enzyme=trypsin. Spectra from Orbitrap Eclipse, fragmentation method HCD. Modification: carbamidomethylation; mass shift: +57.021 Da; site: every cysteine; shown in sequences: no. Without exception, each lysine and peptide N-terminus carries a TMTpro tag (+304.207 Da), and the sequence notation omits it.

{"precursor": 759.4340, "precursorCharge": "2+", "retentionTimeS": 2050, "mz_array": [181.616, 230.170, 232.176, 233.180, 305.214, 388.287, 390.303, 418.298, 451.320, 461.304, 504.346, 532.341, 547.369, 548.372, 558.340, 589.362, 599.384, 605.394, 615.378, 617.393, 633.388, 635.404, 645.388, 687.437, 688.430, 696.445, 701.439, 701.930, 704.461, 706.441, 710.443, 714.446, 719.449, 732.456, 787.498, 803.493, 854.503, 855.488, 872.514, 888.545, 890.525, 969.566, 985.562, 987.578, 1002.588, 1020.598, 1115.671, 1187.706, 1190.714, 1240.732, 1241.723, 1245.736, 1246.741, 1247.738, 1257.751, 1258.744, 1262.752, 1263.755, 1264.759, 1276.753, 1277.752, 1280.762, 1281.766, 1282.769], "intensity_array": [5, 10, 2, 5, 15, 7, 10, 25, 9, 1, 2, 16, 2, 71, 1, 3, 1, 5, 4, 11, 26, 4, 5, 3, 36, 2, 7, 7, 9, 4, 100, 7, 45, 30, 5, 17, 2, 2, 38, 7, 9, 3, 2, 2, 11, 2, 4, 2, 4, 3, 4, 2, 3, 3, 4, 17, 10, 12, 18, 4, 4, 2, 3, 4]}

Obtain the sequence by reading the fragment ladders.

Taking the precursor at m/z 759.4340 with its charge of 2+, we get a neutral mass of 1516.853 Da.

Reading the b ions from the N-terminus, with a proton (1.007) as the start:
b1 418.298: +417.291 = L/I with the terminal +304.21
b2 532.341: +114.043 = N
b3 633.388: +101.047 = T
b4 732.456: +99.068 = V
b5 803.493: +71.037 = A
Step from the last b ion to MH+ less water: 696.36 = unidentified residues

Sequence with mass gaps: LNTVA<696.36>. L stands for leucine or isoleucine, which have the same mass.

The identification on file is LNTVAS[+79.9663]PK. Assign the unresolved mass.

696.36: S[+79.9663]PK[+304.2071], 696.353 by calculation
Calculated mass 1516.851 Da; observed 1516.853 Da.

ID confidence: 99%
Explained peaks: cleaved tag = 305.214 | a1 = 390.303 | b1 = 418.298 | y1 = 451.320 | a2 = 504.346 | b2 = 532.341 | y2 = 548.372 | a3 = 605.394 | b3-H2O = 615.378 | y3-H3PO4 = 617.393 | b3 = 633.388 | y4-H3PO4 = 688.430 | a4 = 704.461 | prec-H3PO4(2+) = 710.443 | b4-H2O = 714.446 | b4 = 732.456 | y5-H3PO4 = 787.498 | b5 = 803.493 | b6-H3PO4 = 872.514 | y6-H3PO4 = 888.545 | b7-H3PO4 = 969.566 | y7-H3PO4 = 1002.588